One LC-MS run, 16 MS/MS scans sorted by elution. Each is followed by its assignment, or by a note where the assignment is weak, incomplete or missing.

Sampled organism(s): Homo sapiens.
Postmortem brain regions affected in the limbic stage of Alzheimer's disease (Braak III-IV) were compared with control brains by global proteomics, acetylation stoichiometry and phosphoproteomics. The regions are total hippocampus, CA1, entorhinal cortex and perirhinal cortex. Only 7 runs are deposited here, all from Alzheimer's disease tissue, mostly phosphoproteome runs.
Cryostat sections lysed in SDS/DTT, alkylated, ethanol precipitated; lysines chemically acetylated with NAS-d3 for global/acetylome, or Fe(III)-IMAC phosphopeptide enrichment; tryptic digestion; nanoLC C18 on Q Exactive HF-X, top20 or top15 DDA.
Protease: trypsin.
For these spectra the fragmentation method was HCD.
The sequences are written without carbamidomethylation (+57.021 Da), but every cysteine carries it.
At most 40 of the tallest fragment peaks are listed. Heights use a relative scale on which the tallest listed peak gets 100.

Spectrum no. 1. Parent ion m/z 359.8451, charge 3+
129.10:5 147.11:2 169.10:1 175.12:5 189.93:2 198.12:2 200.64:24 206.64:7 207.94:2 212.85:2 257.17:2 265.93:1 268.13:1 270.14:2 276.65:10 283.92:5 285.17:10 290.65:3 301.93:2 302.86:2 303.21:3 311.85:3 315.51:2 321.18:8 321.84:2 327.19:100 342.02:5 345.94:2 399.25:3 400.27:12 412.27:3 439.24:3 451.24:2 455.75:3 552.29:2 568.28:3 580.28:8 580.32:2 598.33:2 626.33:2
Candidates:
  RQPS[+79.9663]EPKR [firm]
Calculated monoisotopic mass: 1076.5128 Da | Matched intensity: 66% | Measured neutral mass: 1076.513 Da
Peak labels: y1 175.12, y2 303.21, y3 400.27, y3++ 200.64, b2 285.17, y5-H3PO4 598.33, b4-H3PO4 451.24, b5-H3PO4 580.28, b5-H3PO4++ 290.65, a2 257.17, parent-H3PO4+++ 327.19

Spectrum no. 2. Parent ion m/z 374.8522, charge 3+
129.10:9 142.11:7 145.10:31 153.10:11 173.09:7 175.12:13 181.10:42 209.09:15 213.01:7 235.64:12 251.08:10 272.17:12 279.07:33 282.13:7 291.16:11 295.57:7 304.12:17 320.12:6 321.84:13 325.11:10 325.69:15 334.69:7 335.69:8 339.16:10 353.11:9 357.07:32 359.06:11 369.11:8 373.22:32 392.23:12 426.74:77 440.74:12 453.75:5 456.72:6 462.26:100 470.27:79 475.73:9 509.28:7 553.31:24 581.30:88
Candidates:
  TAS[+79.9663]LNQRPR [firm]
Calculated monoisotopic mass: 1121.5343 Da | Matched intensity: 32% | Measured neutral mass: 1121.535 Da
Peak labels: y1 175.12, y2 272.17, y5++ 335.69, y6++ 392.23, y7++ 475.73, b2 173.09, y7-H3PO4++ 426.74, y8-H3PO4++ 462.26, a2 145.10

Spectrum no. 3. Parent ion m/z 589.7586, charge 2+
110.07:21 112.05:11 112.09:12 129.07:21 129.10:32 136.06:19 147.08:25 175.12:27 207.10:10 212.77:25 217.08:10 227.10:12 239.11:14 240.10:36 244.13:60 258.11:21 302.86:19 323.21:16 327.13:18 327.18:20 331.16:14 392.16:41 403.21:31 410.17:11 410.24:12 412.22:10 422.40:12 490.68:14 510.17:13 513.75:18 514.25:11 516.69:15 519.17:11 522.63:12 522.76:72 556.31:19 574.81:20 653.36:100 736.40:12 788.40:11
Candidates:
  EQST[+79.9663]PPKSPQ [fair]
  EQS[+79.9663]TPPKSPQ [speculative]
The peaks do not settle the modification site.
Measured neutral mass: 1177.503 Da
Peak labels under the best match: y1 147.08, y2 244.13, y3 331.16, y5 556.31, y6 653.36, y6++ 327.18, b2 258.11, y1-H2O 129.07, y2-NH3 227.10, y7-H3PO4 736.40, y8-H3PO4++ 412.22, b2-H2O 240.10, b3-H2O 327.13, internal PPK 323.21, internal PPKS 410.24

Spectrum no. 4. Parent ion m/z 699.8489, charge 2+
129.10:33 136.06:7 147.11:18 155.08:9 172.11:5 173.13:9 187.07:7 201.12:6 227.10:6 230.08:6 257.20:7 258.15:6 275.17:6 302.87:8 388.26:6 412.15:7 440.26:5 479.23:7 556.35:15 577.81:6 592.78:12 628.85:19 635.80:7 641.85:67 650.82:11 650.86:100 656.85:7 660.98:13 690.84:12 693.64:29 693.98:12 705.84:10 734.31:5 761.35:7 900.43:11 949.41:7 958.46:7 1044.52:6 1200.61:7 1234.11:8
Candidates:
  KKDTS[+79.9663]LEELQK [fair]
  KKDT[+79.9663]SLEELQK [speculative]
The peaks do not settle the modification site.
Measured neutral mass: 1397.683 Da
Peak labels under the best match: y1 147.11, y2 275.17, y3 388.26, y10++ 635.80, b2 257.20, y1-H2O 129.10, y2-NH3 258.15, y9-H3PO4 1044.52, b10-H3PO4++ 577.81, parent-H3PO4++ 650.86, parent-H2O++ 690.84

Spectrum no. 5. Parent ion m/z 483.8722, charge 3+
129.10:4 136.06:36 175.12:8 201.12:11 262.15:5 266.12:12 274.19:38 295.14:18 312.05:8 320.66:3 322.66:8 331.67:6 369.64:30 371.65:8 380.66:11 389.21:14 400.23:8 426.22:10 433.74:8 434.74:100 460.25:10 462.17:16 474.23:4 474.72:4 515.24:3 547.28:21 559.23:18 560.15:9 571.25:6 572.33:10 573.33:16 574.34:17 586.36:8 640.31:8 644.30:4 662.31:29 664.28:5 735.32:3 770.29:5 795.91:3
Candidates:
  EGSHS[+79.9663]PLDSADVR [fair]
  EGS[+79.9663]HSPLDSADVR [speculative]
The peaks do not settle the modification site.
Measured neutral mass: 1448.595 Da
Peak labels under the best match: y1 175.12, y2 274.19, y3 389.21, y4 460.25, y5 547.28, y6 662.31, y6-H2O 644.30, b5-H2O 560.15, b7-H2O 770.29

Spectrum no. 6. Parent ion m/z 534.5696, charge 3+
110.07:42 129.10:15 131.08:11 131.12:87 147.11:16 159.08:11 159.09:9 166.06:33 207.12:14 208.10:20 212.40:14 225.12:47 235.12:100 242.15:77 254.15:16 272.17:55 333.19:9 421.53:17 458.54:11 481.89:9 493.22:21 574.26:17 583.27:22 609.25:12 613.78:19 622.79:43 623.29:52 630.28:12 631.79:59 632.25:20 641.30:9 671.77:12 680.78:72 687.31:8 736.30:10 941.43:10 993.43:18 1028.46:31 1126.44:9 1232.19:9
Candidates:
  IQPHSS[+79.9663]LEHCWK [good]
  IQPHS[+79.9663]SLEHCWK [speculative]
The peaks do not settle the modification site.
Calculated monoisotopic mass: 1600.6858 Da | Matched intensity: 56% | Measured neutral mass: 1600.687 Da
Peak labels under the best match: y1 147.11, y2 333.19, y3 493.22, y4 630.28, y8 1126.44, y9++ 632.25, y10++ 680.78, b2 242.15, y1-H2O 129.10, y7-H3PO4 941.43, y8-H3PO4 1028.46, y9-H3PO4++ 583.27, y10-H3PO4++ 631.79, y10-H2O++ 671.77, y11-NH3++ 736.30, b2-NH3 225.12, internal PH-CO 207.12, internal PH 235.12, imm H 110.07, imm W 159.09

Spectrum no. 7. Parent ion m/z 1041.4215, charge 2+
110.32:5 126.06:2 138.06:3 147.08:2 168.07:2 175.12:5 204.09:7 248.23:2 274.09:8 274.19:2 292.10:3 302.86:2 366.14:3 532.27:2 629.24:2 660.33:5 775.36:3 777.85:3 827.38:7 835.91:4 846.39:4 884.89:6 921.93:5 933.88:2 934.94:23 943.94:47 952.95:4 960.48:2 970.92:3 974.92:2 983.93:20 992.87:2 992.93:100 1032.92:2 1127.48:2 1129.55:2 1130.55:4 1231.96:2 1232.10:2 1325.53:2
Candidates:
  T[+79.9663]DDVSEKTS[+79.9663]LADQEEVR [tentative]
  T[+79.9663]DDVSEKT[+79.9663]SLADQEEVR [speculative]
  TDDVS[+79.9663]EKTS[+79.9663]LADQEEVR [speculative]
The peaks do not settle the modification site.
Measured neutral mass: 2080.828 Da
Peak labels under the best match: y1 175.12, y2 274.19, y4 532.27, y5 660.33, y6 775.36, y7 846.39, y10-H3PO4 1129.55, b6-H3PO4 629.24

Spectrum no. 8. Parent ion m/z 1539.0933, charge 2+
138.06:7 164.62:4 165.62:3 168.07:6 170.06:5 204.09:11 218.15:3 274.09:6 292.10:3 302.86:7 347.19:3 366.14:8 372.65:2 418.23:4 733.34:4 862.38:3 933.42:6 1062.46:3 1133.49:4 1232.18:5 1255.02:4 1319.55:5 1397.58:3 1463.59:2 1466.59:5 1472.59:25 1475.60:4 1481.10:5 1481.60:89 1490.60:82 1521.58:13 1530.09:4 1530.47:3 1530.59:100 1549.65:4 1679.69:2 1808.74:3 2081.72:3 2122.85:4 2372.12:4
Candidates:
  EGSS[+79.9663]EKEEGEQEEGETEAEAEGEEAEAK [tentative]
  EGS[+79.9663]SEKEEGEQEEGETEAEAEGEEAEAK [speculative]
The peaks do not settle the modification site.
Measured neutral mass: 3076.172 Da
Peak labels under the best match: y2 218.15, y3 347.19, y4 418.23, y7 733.34, y8 862.38, y9 933.42, y10 1062.46, y11 1133.49, y15 1549.65, y14-NH3 1475.60, parent-H2O++ 1530.09, parent-NH3++ 1530.59

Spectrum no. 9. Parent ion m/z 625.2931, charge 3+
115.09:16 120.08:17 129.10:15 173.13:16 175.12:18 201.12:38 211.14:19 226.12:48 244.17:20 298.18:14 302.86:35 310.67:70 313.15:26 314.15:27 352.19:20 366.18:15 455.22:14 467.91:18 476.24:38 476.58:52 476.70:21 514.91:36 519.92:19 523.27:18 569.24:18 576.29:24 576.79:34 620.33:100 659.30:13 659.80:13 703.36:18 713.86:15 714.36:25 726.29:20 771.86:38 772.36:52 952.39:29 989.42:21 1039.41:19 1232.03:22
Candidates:
  LSMPQSAAVSTT[+79.9663]PPHNR [good]
Calculated monoisotopic mass: 1872.8553 Da | Matched intensity: 49% | Measured neutral mass: 1872.857 Da
Peak labels: y1 175.12, y4 523.27, y5 620.33, y5++ 310.67, y8 989.42, y12++ 659.30, y14++ 771.86, y14+++ 514.91, b2 201.12, y6-H3PO4 703.36, y6-H3PO4++ 352.19, b3-H2O 314.15, a2 173.13, internal PQS 313.15, internal PQSAA 455.22, y12++ M+1 659.80, y14++ M+1 772.36

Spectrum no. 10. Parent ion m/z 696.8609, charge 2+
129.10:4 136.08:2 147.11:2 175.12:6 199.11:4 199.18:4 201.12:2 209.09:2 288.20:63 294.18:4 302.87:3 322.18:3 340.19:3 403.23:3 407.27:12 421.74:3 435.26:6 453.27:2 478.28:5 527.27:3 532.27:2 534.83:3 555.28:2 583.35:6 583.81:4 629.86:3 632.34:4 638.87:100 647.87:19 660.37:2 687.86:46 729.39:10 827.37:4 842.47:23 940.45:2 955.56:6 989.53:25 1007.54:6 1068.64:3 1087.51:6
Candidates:
  EPLILS[+79.9663]KEDIR [tentative]
  EPLIIS[+79.9663]KEDIR [tentative]
These differ only by I and L, which have the same mass.
Measured neutral mass: 1391.707 Da
Peak labels under the best match: y1 175.12, y2 288.20, y3 403.23, y4 532.27, y5 660.37, y6 827.37, y7 940.45, y8++ 527.27, y9++ 583.81, y10++ 632.34, b3 340.19, b4 453.27, y6-H3PO4 729.39, y7-H3PO4 842.47, y7-H3PO4++ 421.74, y8-H3PO4 955.56, y8-H3PO4++ 478.28, y9-H3PO4 1068.64, y9-H3PO4++ 534.83, y10-H3PO4++ 583.35, b2-H2O 209.09, b3-H2O 322.18, b4-H2O 435.26, b9-H3PO4 1007.54, b9-H2O 1087.51, a2 199.11, parent-H3PO4++ 647.87, parent-H2O++ 687.86

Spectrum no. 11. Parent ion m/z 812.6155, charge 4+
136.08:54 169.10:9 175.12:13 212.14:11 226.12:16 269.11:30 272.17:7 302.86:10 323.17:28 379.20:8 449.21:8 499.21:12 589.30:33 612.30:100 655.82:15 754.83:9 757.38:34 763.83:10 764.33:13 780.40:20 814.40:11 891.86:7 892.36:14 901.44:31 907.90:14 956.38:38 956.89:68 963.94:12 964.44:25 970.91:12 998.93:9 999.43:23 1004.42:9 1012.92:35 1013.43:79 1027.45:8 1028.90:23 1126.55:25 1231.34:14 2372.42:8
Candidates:
  TGEQT[+79.9663]PPHEHICLSDELPPQSGPAPTTDR [fair]
  T[+79.9663]GEQTPPHEHICLSDELPPQSGPAPTTDR [speculative]
The peaks do not settle the modification site.
Measured neutral mass: 3246.433 Da
Peak labels under the best match: y1 175.12, y5 589.30, y7 757.38, y7++ 379.20, y8 814.40, y9 901.44, y11 1126.55, y12++ 612.30, b15++ 891.86, b16++ 956.38, b17++ 1012.92, b5-H3PO4 499.21, b17-H3PO4++ 963.94, b17-NH3++ 1004.42, internal PA 169.10, internal PQ 226.12, internal PPQ 323.17, b15++ M+1 892.36, b16++ M+1 956.89, b17-H3PO4++ M+1 964.44, b17++ M+1 1013.43

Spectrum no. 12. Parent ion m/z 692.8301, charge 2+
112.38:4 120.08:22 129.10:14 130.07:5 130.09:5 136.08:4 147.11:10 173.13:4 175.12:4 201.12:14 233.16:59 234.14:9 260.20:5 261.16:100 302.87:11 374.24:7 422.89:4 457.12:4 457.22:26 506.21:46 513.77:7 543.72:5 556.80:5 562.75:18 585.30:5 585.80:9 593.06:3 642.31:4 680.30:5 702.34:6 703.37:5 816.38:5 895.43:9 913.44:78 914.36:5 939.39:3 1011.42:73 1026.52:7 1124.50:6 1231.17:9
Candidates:
  FLIPNAS[+79.9663]QAESK [good]
Calculated monoisotopic mass: 1383.6435 Da | Matched intensity: 81% | Measured neutral mass: 1383.646 Da
Peak labels: y1 147.11, y2 234.14, y8 914.36, y9 1011.42, y9++ 506.21, y10 1124.50, y10++ 562.75, b2 261.16, b3 374.24, y1-H2O 129.10, y1-NH3 130.09, y7-H3PO4 702.34, y8-H3PO4 816.38, y9-H3PO4 913.44, y9-H3PO4++ 457.22, y10-H3PO4 1026.52, y10-H3PO4++ 513.77, a2 233.16, imm F 120.08

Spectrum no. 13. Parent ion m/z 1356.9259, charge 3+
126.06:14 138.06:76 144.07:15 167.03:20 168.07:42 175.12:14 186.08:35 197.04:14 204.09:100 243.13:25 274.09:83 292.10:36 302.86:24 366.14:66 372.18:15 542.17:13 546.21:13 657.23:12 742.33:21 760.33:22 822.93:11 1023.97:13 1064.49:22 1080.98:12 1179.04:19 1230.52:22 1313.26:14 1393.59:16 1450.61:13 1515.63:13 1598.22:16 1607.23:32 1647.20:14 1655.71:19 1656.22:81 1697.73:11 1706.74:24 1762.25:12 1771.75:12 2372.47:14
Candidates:
  IEESAETPALEDSSSSPVDSQQHS[+79.9663]WQVSTDIENTER [speculative]
  IEESAETPALEDSSSS[+79.9663]PVDSQQHSWQVSTDIENTER [speculative]
  IEESAETPALEDSSSSPVDS[+79.9663]QQHSWQVSTDIENTER [speculative]
The peaks do not settle the modification site.
Measured neutral mass: 4067.756 Da
Peak labels under the best match: y1 175.12, y9 1064.49, b2 243.13, b3 372.18, b7 760.33, b7-H2O 742.33

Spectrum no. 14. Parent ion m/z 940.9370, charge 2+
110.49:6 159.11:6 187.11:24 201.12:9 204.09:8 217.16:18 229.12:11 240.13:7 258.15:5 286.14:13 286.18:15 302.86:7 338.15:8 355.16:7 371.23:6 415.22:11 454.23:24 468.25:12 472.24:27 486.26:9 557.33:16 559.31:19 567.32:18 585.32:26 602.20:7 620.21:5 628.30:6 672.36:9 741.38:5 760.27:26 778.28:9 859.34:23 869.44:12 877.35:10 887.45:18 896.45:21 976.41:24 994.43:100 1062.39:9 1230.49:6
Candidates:
  SVVEGISSQPGNS[+79.9663]PSGTVV [firm]
Calculated monoisotopic mass: 1879.8565 Da | Matched intensity: 74% | Measured neutral mass: 1879.859 Da
Peak labels: y2 217.16, y6 559.31, y10 994.43, b2 187.11, b3 286.18, b4 415.22, b5 472.24, b6 585.32, b7 672.36, b9 887.45, y10-H3PO4 896.45, y10-H2O 976.41, b5-H2O 454.23, b6-H2O 567.32, b8-H2O 741.38, b9-H2O 869.44, a2 159.11, a6 557.33, internal IS 201.12, internal VE 229.12, internal GIS-H2O 240.13, internal GIS 258.15, internal VEG 286.14, internal PGNS[+79.9663]PS 620.21

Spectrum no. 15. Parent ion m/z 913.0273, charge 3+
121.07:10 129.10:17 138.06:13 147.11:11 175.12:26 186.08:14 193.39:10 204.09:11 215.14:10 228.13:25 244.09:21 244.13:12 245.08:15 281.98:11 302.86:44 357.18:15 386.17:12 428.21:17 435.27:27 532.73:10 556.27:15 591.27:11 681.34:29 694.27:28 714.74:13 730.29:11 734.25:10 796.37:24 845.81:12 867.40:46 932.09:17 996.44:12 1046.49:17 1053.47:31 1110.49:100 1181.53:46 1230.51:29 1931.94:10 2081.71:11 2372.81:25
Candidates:
  VQEAQDSDSDS[+79.9663]EGGAAGGEADMDFLR [tentative]
  VQEAQDSDS[+79.9663]DSEGGAAGGEADMDFLR [speculative]
  VQEAQDS[+79.9663]DSDSEGGAAGGEADMDFLR [speculative]
The peaks do not settle the modification site.
Measured neutral mass: 2736.060 Da
Peak labels under the best match: y1 175.12, y3 435.27, y5 681.34, y6 796.37, y7 867.40, y8 996.44, y9 1053.47, y10 1110.49, y11 1181.53, y11++ 591.27, b2 228.13, b3 357.18, b4 428.21, b5 556.27, internal QD 244.09

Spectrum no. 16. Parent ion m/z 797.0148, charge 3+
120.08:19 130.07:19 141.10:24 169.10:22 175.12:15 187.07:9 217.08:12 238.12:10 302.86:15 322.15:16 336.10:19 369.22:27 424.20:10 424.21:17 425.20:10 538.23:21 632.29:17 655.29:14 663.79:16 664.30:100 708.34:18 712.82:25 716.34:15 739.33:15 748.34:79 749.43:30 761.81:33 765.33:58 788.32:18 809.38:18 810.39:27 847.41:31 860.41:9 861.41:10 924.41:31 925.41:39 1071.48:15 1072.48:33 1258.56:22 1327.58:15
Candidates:
  TDVSNFDEEFTGEAPTLS[+79.9663]PPR [fair]
  TDVSNFDEEFTGEAPT[+79.9663]LSPPR [speculative]
The peaks do not settle the modification site.
Measured neutral mass: 2388.023 Da
Peak labels under the best match: y1 175.12, y3 369.22, y7 847.41, y7++ 424.21, b2 217.08, b6 664.30, y7-H3PO4 749.43, imm F 120.08